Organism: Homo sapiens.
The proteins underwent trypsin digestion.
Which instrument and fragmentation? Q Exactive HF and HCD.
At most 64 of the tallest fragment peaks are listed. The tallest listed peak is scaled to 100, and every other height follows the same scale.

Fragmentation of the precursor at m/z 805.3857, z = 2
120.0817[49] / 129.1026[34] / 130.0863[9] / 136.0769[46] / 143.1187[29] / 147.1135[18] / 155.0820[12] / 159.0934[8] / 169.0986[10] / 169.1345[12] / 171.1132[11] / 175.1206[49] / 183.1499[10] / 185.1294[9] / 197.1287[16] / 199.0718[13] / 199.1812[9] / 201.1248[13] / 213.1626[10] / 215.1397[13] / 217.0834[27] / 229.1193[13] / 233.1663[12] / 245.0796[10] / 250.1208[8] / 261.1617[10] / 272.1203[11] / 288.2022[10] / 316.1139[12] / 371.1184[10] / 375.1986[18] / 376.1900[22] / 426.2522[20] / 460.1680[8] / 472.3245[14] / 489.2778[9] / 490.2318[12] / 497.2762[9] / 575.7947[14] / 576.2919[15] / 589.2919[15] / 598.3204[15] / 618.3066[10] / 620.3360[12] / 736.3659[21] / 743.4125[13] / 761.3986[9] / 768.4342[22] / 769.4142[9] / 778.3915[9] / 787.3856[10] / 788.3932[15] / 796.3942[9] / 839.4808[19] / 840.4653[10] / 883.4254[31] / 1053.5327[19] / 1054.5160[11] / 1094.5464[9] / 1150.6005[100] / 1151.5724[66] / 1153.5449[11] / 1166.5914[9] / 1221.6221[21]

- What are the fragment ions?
  120.0817 = immonium F | 175.1206 = y1 | 316.1139 = int(DEA) | 371.1184 = b4-H2O | 375.1986 = y3 | 460.1680 = b5 | 490.2318 = y4 | 575.7947 = y10^2 | 576.2919 = y10^2 M+1 | 589.2919 = y5 | 736.3659 = y6 | 883.4254 = y7 | 1053.5327 = y9 | 1150.6005 = y10 | 1221.6221 = y11

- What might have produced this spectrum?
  {"SGDEAPGLFFVDAER": 0.99}